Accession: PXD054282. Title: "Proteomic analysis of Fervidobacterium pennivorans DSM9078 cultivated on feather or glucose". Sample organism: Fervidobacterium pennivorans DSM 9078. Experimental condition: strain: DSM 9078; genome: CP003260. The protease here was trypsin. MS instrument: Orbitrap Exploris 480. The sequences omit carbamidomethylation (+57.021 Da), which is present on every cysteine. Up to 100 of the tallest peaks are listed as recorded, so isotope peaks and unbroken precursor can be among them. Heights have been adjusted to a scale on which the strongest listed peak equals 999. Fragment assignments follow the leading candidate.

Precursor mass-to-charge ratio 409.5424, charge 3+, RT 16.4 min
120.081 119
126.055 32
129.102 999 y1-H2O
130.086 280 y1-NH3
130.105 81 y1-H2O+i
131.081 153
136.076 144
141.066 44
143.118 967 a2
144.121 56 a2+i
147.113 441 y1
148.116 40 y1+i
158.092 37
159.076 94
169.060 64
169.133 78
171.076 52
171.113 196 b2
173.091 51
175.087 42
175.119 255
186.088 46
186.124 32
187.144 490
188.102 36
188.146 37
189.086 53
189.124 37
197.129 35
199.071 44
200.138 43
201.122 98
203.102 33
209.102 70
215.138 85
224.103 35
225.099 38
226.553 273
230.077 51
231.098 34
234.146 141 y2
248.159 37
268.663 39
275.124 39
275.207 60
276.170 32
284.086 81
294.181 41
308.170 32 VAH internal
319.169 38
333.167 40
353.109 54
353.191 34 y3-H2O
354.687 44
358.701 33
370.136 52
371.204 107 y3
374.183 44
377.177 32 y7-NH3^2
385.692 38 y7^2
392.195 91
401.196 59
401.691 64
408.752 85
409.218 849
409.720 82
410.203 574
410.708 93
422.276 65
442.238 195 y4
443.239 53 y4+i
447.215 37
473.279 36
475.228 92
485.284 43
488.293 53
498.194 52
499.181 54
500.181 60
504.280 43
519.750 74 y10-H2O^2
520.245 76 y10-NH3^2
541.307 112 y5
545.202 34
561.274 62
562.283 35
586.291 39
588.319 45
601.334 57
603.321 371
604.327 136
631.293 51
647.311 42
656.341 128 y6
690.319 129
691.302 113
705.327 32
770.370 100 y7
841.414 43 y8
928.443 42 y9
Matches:
- GLQSANDVAHSK (99%)
Modified residues: none; Theoretical neutral mass: 1225.6051 Da; Explained intensity: 38%; Backbone bonds with an ion: 10 of 11; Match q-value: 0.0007; Source protein: Uncharacterized protein (Ferpe_1737, H9UE47); Position in protein: 236-247